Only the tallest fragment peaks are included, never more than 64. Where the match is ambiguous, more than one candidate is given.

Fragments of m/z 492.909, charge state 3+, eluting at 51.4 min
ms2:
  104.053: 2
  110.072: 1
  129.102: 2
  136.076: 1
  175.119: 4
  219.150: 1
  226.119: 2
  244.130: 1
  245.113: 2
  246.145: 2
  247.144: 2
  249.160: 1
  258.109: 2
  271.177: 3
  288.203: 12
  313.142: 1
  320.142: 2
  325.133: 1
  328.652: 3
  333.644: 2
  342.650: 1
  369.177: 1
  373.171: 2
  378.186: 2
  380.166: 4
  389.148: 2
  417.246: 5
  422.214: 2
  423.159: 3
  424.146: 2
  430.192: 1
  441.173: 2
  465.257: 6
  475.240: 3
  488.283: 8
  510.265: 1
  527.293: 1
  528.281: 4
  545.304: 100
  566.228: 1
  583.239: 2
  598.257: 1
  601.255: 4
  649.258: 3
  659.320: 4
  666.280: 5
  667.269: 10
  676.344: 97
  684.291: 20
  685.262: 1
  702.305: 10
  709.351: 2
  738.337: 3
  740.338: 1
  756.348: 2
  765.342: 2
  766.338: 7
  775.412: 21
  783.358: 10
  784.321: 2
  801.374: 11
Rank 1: DKEGNGTVMGAELR
Confidence: medium
Lower-ranked matches: DKEGNGTVMGAEIR, very low
What each peak is (best match):
- imm M, 104.05
- y(1), 175.12
- b(2)-18, 226.12
- b(2), 244.13
- int. GAE, 258.11
- y(2)-17, 271.18
- y(2), 288.20
- b(7)-18^2+, 342.65
- b(3), 373.17
- int. MGAE, 389.15
- y(3), 417.25
- b(4), 430.19
- y(4), 488.28
- y(5)-18, 527.29
- y(5)-17, 528.28
- y(5), 545.30
- b(6), 601.26
- y(6)-17, 659.32
- y(6), 676.34
- b(7)-18, 684.29
- b(7), 702.31
- y(7), 775.41
- b(8)-18, 783.36
- b(8), 801.37

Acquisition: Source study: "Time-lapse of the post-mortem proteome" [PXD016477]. The sample was obtained from Mus musculus. Conditions of this sample: strain: CBB6F1; material: mandible (dentary); genotype: wild type; treatment: post-mortem at 21 °C; time: 24 h post-mortem. Digestion of the proteins employed trypsin. Note that the instrument was Q Exactive.